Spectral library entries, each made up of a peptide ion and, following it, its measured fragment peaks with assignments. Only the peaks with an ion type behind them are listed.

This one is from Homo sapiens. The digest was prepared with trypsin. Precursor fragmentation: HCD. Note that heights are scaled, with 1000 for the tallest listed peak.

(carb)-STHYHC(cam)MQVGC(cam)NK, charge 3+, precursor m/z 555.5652
478.208 (1000) [y4]  577.277 (748) [y5]  129.102 (523) [y1-H2O]  415.156 (488) [b6^2+]
688.308 (361) [y6-NH3]  133.043 (338) [C(cam) immonium]  705.335 (324) [y6]  532.211 (265) [b4]
544.704 (246) [b8^2+]  369.151 (234) [b3]  669.270 (230) [b5]  836.376 (215) [y7]
996.409 (211) [y8]  261.156 (209) [y2]  130.087 (206) [y1-NH3]  147.113 (201) [y1]
136.076 (157) [Y immonium]  960.349 (143) [b7]  244.129 (79) [y2-NH3]  829.308 (73) [b6]
421.184 (64) [y3]
Confidence in the match: secure

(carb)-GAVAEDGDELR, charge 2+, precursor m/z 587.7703
904.400 (1000) [y8]  271.140 (791) [b3]  704.321 (790) [y6]  172.072 (668) [b2]
833.362 (600) [y7]  243.145 (384) [a3]  175.119 (360) [y1]  288.203 (334) [y2]
417.244 (222) [y3]  815.352 (173) [y7-H2O]  342.178 (153) [b4]  144.077 (152) [a2]
687.293 (120) [y6-NH3]  201.087 (112) [int AE]  171.113 (105) [int AV]  143.118 (100) [int AV-CO]
173.092 (98) [int AE-CO]  532.272 (83) [y4]  686.309 (82) [y6-H2O]  158.092 (68) [y1-NH3]
571.281 (67) [y5-H2O]  417.124 (62) [int EDGD]  1003.468 (48) [y9]  242.149 (48) [int AVA]
886.391 (45) [y8-H2O]  271.175 (41) [y2-NH3]  816.336 (36) [y7-NH3]  288.082 (27) [int DGD]
471.218 (26) [b5]
Confidence in the match: secure

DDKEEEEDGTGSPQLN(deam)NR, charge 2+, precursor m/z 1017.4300
289.162 (1000) [y2]  1044.505 (881) [y10]  742.382 (859) [y6]  886.436 (538) [y8]
488.197 (488) [b4]  1288.573 (484) [y12]  470.187 (473) [b4-H2O]  1417.616 (382) [y13]
1546.657 (372) [y14]  1159.533 (358) [y11]  175.119 (268) [y1]  617.239 (258) [b5]
404.188 (241) [y3]  829.416 (228) [y7]  1675.705 (195) [y15]  987.485 (193) [y9]
341.146 (162) [b3-H2O]  226.118 (160) [int PQ]  359.155 (144) [b3]  1528.649 (143) [y14-H2O]
990.349 (142) [b8]  875.326 (136) [b7]  746.287 (134) [b6]  599.230 (121) [b5-H2O]
725.358 (114) [y6-NH3]  259.092 (105) [int EE]  1270.558 (103) [y12-H2O]  902.401 (95) [y16^2+]
388.135 (92) [int EEE]  1008.421 (92) [precursor-H2O^2+]  454.229 (82) [int PQLN(deam)]  1399.602 (79) [y13-H2O]
272.134 (78) [y2-NH3]  1657.703 (75) [y15-H2O]  244.129 (75) [int DK]  370.124 (74) [int EEE-H2O]
1292.484 (72) [b12]  373.171 (71) [int DKE]  460.203 (70) [a4]  387.188 (67) [int KEE]
Confidence in the match: secure